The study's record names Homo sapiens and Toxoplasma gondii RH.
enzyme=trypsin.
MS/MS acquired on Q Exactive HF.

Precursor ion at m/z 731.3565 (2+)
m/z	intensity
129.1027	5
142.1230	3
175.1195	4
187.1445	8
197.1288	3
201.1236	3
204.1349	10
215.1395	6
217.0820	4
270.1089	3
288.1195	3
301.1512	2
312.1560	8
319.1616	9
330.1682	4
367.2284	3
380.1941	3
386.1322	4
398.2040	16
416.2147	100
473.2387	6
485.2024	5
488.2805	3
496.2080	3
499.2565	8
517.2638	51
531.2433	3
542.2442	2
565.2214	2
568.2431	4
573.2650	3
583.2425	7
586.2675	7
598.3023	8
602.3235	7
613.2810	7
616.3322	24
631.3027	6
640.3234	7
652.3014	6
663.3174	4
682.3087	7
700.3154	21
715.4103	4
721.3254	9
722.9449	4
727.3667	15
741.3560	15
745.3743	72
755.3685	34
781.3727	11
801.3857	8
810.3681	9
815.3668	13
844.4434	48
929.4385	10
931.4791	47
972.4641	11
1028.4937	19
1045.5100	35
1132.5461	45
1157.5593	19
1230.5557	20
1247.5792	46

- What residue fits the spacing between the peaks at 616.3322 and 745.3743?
  Between the peaks lies a gap of 129.0421, matching glutamate (E), for which the residue mass is 129.0426.

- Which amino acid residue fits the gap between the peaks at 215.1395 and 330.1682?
  The gap amounts to 115.0287; the matching residue is aspartate (D) at residue mass 115.0269.

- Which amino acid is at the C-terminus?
  K (lysine).

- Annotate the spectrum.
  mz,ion
204.1349,y(2)
319.1616,y(3)
416.2147,y(4)
517.2638,y(5)
616.3322,y(6)
745.3743,y(7)
844.4434,y(8)
931.4791,y(9)
1045.5100,y(10)
1132.5461,y(11)
1247.5792,y(12)
215.1395,b(2)
330.1682,b(3)
531.2433,b(5)
129.1027,y(1)-H2O
301.1512,y(3)-H2O
398.2040,y(4)-H2O
499.2565,y(5)-H2O
727.3667,y(7)-H2O
1230.5557,y(12)-NH3
197.1288,b(2)-H2O
312.1560,b(3)-H2O
700.3154,b(7)-NH3
1028.4937,b(10)-H2O
187.1445,a(2)
201.1236,internal VT
217.0820,internal TD
270.1089,internal PN(deam)G

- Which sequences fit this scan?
  1) LTDSNSVEVTPN(deam)GK (confidence 0.98)

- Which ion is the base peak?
  The signal at m/z 416.2147 is annotated y(4): the last 4 residues (PNGK), charge 1+.

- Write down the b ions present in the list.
  b2, b3 and b5.